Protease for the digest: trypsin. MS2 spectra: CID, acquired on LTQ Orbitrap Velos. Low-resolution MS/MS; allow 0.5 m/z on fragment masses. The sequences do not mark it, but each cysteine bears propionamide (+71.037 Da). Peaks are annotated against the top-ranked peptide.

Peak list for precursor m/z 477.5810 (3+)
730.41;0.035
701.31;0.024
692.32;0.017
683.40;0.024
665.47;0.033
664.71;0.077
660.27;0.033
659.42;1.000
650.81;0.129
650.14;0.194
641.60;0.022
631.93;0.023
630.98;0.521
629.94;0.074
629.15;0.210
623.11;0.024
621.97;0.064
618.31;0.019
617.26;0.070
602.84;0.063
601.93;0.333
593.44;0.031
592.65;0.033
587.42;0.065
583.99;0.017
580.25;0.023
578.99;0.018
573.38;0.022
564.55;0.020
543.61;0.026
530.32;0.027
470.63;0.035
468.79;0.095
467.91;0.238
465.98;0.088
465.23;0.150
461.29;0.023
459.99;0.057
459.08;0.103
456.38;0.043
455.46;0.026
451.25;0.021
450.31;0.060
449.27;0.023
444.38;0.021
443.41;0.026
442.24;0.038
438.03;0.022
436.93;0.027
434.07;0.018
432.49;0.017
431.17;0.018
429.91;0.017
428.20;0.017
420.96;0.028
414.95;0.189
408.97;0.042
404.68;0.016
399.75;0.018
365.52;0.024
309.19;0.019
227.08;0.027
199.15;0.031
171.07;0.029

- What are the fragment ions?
  b2 = 171.07 | y4 = 530.32 | b6 = 573.38 | y10++ = 587.42 | y5 = 617.26 | y5 13C = 618.31 | y11++ = 630.98 | y12-NH3++ or y12-H2O++ = 650.81 | y12++ = 659.42 | b7 = 701.31 | y6 = 730.41

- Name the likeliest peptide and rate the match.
  IGSSEVQISVM[Oxidation]HK
Chance of being right: 99%

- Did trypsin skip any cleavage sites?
  None.

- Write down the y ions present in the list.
  y4, y5, y6, y10, y11 and y12.